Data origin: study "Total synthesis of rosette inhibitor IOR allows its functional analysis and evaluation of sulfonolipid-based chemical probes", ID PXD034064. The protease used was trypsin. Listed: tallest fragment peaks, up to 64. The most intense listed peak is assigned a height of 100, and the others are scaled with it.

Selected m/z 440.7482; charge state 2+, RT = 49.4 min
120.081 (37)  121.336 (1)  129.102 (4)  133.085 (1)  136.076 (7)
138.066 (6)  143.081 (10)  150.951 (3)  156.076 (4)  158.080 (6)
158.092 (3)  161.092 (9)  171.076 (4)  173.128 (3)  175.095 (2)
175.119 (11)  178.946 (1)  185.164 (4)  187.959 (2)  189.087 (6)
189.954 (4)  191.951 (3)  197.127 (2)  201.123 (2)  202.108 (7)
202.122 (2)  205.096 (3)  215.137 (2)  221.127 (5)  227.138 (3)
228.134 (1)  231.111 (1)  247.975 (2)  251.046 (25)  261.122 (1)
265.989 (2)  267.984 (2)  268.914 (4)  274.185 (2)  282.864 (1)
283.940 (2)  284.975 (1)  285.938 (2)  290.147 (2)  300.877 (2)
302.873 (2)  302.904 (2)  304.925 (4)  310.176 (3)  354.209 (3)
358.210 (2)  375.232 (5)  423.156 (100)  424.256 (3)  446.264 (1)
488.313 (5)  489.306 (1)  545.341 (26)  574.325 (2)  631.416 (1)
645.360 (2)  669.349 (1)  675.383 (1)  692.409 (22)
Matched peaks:
175.119  y1
274.185  y2
375.232  y3
488.313  y4
545.341  y5
692.409  y6
189.087  b2
158.092  y1-NH3
358.210  y3-NH3
675.383  y6-NH3
171.076  b2-H2O
161.092  a2
120.081  F immonium
Peptide call: STFGLTVR
Assignment confidence: confident
Other candidates: none in contention
Monoisotopic mass: 879.4814 Da; Mass error: +0.5 ppm; Bond coverage: 6 of 7; Neutral mass: 879.482 Da; Order not fixed by the main ion series: S1-T2